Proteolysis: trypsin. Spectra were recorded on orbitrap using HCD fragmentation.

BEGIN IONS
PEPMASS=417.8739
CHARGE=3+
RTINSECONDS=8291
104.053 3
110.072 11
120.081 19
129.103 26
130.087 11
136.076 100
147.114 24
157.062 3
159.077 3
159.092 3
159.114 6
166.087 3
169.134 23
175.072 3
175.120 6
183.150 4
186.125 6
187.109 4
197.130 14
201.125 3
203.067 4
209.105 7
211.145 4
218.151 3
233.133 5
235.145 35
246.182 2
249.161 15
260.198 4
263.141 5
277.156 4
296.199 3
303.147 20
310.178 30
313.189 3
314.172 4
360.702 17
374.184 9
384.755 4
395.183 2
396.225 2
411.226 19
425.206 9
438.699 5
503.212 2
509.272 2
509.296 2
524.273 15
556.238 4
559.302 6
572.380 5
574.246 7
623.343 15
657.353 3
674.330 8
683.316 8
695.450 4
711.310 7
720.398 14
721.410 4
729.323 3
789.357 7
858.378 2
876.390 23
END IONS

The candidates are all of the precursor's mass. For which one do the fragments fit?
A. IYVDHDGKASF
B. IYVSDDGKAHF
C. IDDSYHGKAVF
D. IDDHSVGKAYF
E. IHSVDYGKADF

Option B.

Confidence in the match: confident, 99%
Fragment assignments:
  166.087 y1
  303.147 y2
  374.184 y3
  559.302 y5
  674.330 y6
  789.357 y7
  395.183 y7^2
  876.390 y8
  438.699 y8^2
  277.156 b2
  858.378 y8-H2O
  249.161 a2
  110.072 Imm-H
  120.081 Imm-F
  136.076 Imm-Y